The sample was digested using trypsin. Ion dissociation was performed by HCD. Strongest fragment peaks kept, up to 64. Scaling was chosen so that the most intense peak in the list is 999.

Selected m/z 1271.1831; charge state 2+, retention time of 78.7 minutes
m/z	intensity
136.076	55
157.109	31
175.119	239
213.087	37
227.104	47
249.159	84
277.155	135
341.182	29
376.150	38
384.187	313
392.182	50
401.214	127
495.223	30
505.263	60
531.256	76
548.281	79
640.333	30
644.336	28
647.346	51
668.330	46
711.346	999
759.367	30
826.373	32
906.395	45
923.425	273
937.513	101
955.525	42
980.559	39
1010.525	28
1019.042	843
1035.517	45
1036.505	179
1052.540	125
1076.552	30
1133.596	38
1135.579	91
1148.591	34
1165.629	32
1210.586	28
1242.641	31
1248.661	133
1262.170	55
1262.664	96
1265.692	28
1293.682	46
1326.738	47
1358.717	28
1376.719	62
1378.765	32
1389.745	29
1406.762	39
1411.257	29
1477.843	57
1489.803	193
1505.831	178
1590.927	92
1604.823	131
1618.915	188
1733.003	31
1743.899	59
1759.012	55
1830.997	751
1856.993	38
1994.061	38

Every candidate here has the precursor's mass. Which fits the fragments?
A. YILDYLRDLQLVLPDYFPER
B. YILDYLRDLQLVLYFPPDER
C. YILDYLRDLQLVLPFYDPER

YILDYLRDLQLVLPDYFPER, candidate A. b and y ions that find a matching peak: 27 for A, 21 for B and 23 for C.

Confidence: 0.90
Interpreted peaks: 711.346 is y5, 1019.042 is y16^2, 1830.997 is b15, 384.187 is y3-17, 923.425 is y7, 175.119 is y1, 1489.803 is y12, 1618.915 is b13, 1036.505 is y8, 1505.831 is b12, 277.155 is b2, 1248.661 is y10, 1604.823 is y13, 401.214 is y3, 1052.540 is b8, 937.513 is b7, 1262.664 is parent-17^2, 1590.927 is a13, 1135.579 is y9, 249.159 is a2, 548.281 is y4, 531.256 is y4-17, 1376.719 is y11, 505.263 is b4, 1743.899 is y14-17, 1477.843 is a12, 136.076 is imm Y, 1262.170 is parent-18^2, 647.346 is b10^2, 392.182 is int(LDY), 227.104 is int(PE), 668.330 is b5, 1293.682 is b10, 1035.517 is b8-17, 906.395 is y7-17, 1406.762 is b11, 1856.993 is y15-17, 376.150 is int(PDY), 1994.061 is b16, 213.087 is int(PD), 1148.591 is b9-17, 1378.765 is a11, 1165.629 is b9, 826.373 is y6, 157.109 is y1-18, 1076.552 is y17^2, 640.333 is a5, 1389.745 is b11-17, 1010.525 is y16-17^2, 1358.717 is y11-18, 1265.692 is a10